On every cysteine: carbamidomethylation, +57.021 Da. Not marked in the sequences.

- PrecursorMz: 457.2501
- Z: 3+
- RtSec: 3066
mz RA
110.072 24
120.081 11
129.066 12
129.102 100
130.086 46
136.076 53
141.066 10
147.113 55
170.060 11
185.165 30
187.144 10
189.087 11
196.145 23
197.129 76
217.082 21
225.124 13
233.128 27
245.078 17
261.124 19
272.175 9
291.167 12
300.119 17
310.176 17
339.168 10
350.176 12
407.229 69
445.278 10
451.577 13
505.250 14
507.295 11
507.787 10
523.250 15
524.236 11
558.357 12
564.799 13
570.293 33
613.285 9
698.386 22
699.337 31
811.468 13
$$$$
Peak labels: y1-H2O (129.102), y1-NH3 (130.086), imm. Y (136.076), y1 (147.113), b2-NH3 (225.124), y2 (310.176), b3-H2O (339.168), y3 (407.229), p-NH3+++ (451.577), y9++ (564.799), y4 (570.293), y5 (698.386), y6 (811.468)
Ranking: {"QLDTTLKYPYK": 0.99}
Error: -0.3 ppm; Bond coverage: 7 of 10; From protein: Guanine nucleotide exchange factor VAV2 (VAV2, P52735); Residues: 758-768; Organism: Homo sapiens; Neutral mass: 1368.728 Da

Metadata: The sample was taken from Homo sapiens. Sample details: material: cells; genotype: EGFR S1039A; extract: EGFR immunoprecipitate; method: AP-MS, Q Exactive. The digest was prepared with trypsin. The technique used to fragment the peptides was HCD.